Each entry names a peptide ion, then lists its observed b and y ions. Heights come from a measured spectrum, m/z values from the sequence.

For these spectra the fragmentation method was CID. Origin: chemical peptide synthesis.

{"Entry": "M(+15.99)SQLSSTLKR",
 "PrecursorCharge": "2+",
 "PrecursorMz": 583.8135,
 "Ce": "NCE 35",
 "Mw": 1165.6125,
 "productMz": [1019.584, 992.508, 932.552, 864.413, 804.494, 691.410, 604.378, 563.249, 517.346, 510.296, 476.217, 466.780, 416.298, 402.751, 363.133, 346.208, 303.214, 235.075, 175.119],
 "i": [8, 3, 19, 3, 60, 100, 32, 4, 12, 11, 15, 14, 8, 2, 29, 3, 8, 10, 7],
 "label": ["y9", "b9", "y8", "b8", "y7", "y6", "y5", "b5", "y4", "y9²⁺", "b4", "y8²⁺", "y3", "y7²⁺", "b3", "y6²⁺", "y2", "b2", "y1"]}

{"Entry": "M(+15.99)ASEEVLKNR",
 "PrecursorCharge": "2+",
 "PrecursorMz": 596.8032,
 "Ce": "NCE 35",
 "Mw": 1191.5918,
 "productMz": [1045.564, 1018.487, 974.527, 904.444, 887.495, 776.349, 758.452, 663.265, 629.409, 564.197, 530.341, 523.285, 487.767, 444.251, 435.154, 417.257, 379.730, 306.112, 289.162, 219.080, 175.119],
 "i": [7, 11, 55, 5, 45, 18, 75, 25, 61, 11, 91, 27, 100, 5, 11, 75, 9, 9, 55, 36, 11],
 "label": ["y9", "b9", "y8", "b8", "y7", "b7", "y6", "b6", "y5", "b5", "y4", "y9²⁺", "y8²⁺", "y7²⁺", "b4", "y3", "y6²⁺", "b3", "y2", "b2", "y1"]}

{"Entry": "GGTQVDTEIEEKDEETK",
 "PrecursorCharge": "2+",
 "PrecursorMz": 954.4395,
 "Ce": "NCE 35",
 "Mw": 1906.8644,
 "productMz": [1761.766, 1692.781, 1660.718, 1564.722, 1531.676, 1465.654, 1402.633, 1350.627, 1287.606, 1249.579, 1159.511, 1120.537, 1030.469, 1007.453, 925.929, 901.426, 897.418, 881.387, 878.410, 846.894, 830.863, 788.342, 782.865, 766.342, 749.368, 733.331, 675.817, 659.299, 625.293, 621.273, 560.772, 558.252, 506.246, 443.225, 377.203, 344.156],
 "i": [6, 2, 38, 33, 20, 100, 42, 87, 8, 41, 15, 80, 14, 73, 9, 17, 23, 8, 59, 20, 1, 12, 17, 2, 45, 11, 7, 7, 1, 37, 2, 13, 30, 11, 6, 4],
 "label": ["b16", "y14", "b15", "y13", "b14", "y12", "b13", "y11", "b12", "y10", "b11", "y9", "b10", "y8", "y16²⁺", "b9", "y15²⁺", "b16²⁺", "y7", "y14²⁺", "b15²⁺", "b8", "y13²⁺", "b14²⁺", "y6", "y12²⁺", "y11²⁺", "b7", "y10²⁺", "y5", "y9²⁺", "b6", "y4", "b5", "y3", "b4"]}

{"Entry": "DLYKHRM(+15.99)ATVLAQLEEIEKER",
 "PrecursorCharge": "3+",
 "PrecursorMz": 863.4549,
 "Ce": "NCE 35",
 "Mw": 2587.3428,
 "productMz": [1357.732, 1244.648, 1231.625, 1207.623, 1180.623, 1173.611, 1143.102, 1099.092, 1079.054, 1045.552, 1035.044, 1031.509, 1014.533, 966.515, 960.472, 957.991, 932.468, 893.469, 828.948, 814.946, 813.437, 803.426, 779.428, 772.406, 728.904, 708.377, 679.370, 674.383, 672.858, 657.336, 622.828, 616.316, 587.309, 566.782, 561.299, 432.257, 304.162],
 "i": [13, 47, 7, 13, 7, 33, 33, 13, 60, 60, 40, 7, 27, 13, 13, 33, 100, 47, 53, 13, 20, 73, 13, 80, 13, 47, 20, 40, 33, 7, 20, 27, 13, 20, 20, 20, 7],
 "label": ["y11", "y10", "b10", "b20²⁺", "y19²⁺", "y9", "b19²⁺", "y18²⁺", "b18²⁺", "y8", "y17²⁺", "b8", "b17²⁺", "y16²⁺", "b7", "b16²⁺", "y7", "b15²⁺", "b14²⁺", "y14²⁺", "b6", "y6", "y13²⁺", "b13²⁺", "y12²⁺", "b12²⁺", "y11²⁺", "y5", "b11²⁺", "b5", "y10²⁺", "b10²⁺", "y9²⁺", "b9²⁺", "y4", "y3", "y2"]}

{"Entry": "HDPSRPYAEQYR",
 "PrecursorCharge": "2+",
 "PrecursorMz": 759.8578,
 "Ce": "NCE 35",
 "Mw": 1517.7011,
 "productMz": [1053.475, 926.437, 633.815, 466.241],
 "i": [1, 4, 100, 2],
 "label": ["b9", "y7", "y10²⁺", "y3"]}

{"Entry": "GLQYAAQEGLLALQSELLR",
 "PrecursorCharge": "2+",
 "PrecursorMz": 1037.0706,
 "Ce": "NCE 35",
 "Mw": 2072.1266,
 "productMz": [1899.022, 1785.938, 1774.970, 1672.854, 1611.906, 1543.812, 1540.869, 1469.832, 1456.779, 1341.774, 1328.721, 1215.637, 1212.731, 1155.710, 1144.600, 1042.625, 952.018, 929.541, 918.432, 887.989, 861.410, 858.504, 745.420, 732.367, 617.362, 604.309, 533.272, 530.330, 462.235, 401.287],
 "i": [5, 4, 2, 3, 6, 4, 16, 14, 11, 22, 24, 37, 52, 11, 45, 19, 2, 100, 7, 3, 18, 69, 45, 6, 31, 7, 6, 9, 2, 7],
 "label": ["b18", "b17", "y16", "b16", "y15", "b15", "y14", "y13", "b14", "y12", "b13", "b12", "y11", "y10", "b11", "y9", "y17²⁺", "y8", "b9", "y16²⁺", "b8", "y7", "y6", "b7", "y5", "b6", "b5", "y4", "b4", "y3"]}

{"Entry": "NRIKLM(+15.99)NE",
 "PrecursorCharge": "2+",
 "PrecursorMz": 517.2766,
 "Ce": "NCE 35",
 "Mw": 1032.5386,
 "productMz": [772.450, 763.402, 650.318, 625.414, 512.330, 443.750, 409.139, 386.729, 384.235, 271.151, 262.103],
 "i": [100, 50, 25, 100, 100, 100, 75, 50, 100, 100, 75],
 "label": ["b6", "y6", "y5", "b5", "b4", "b7²⁺", "y3", "b6²⁺", "b3", "b2", "y2"]}

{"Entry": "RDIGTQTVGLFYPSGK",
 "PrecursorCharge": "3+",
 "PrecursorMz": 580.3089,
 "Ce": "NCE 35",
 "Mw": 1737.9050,
 "productMz": [1041.569, 967.525, 928.485, 871.463, 868.456, 811.435, 796.907, 772.395, 768.396, 724.880, 698.351, 677.854, 676.354, 671.347, 649.343, 598.819, 594.822, 551.282, 543.289, 534.790, 521.288, 484.266, 464.746, 442.241, 436.235, 434.732, 406.221, 388.219, 386.701, 385.219, 349.679, 272.135],
 "i": [4, 4, 12, 9, 100, 15, 4, 13, 7, 4, 75, 2, 24, 9, 1, 2, 38, 60, 3, 5, 69, 9, 23, 4, 34, 5, 11, 35, 13, 2, 2, 1],
 "label": ["b10", "y9", "b9", "b8", "y8", "y7", "b15²⁺", "b7", "b14²⁺", "b13²⁺", "y6", "y13²⁺", "b12²⁺", "b6", "y12²⁺", "y11²⁺", "b11²⁺", "y5", "b5", "y10²⁺", "b10²⁺", "y9²⁺", "b9²⁺", "b4", "b8²⁺", "y8²⁺", "y7²⁺", "y4", "b7²⁺", "b3", "y6²⁺", "b2"]}

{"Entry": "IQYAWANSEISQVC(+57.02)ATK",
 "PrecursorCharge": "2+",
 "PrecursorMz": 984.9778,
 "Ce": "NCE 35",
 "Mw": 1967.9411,
 "productMz": [1822.843, 1727.806, 1721.795, 1650.758, 1564.742, 1493.705, 1490.727, 1391.659, 1307.626, 1263.600, 1236.589, 1176.568, 1122.546, 1063.484, 1035.514, 934.442, 928.436, 906.471, 864.406, 847.410, 793.387, 782.875, 747.356, 733.367, 706.355, 662.330, 618.798, 578.297, 561.777, 518.261, 479.228, 476.250, 405.213, 319.198],
 "i": [6, 16, 7, 6, 27, 52, 32, 12, 79, 11, 71, 42, 51, 20, 25, 13, 11, 44, 27, 17, 100, 5, 7, 30, 24, 19, 2, 33, 3, 1, 45, 14, 13, 6],
 "label": ["b16", "y15", "b15", "b14", "y14", "y13", "b13", "b12", "y12", "b11", "y11", "b10", "y10", "b9", "y9", "b8", "y16²⁺", "y8", "y15²⁺", "b7", "y7", "y14²⁺", "y13²⁺", "b6", "y6", "b5", "y11²⁺", "y5", "y10²⁺", "y9²⁺", "y4", "b4", "b3", "y3"]}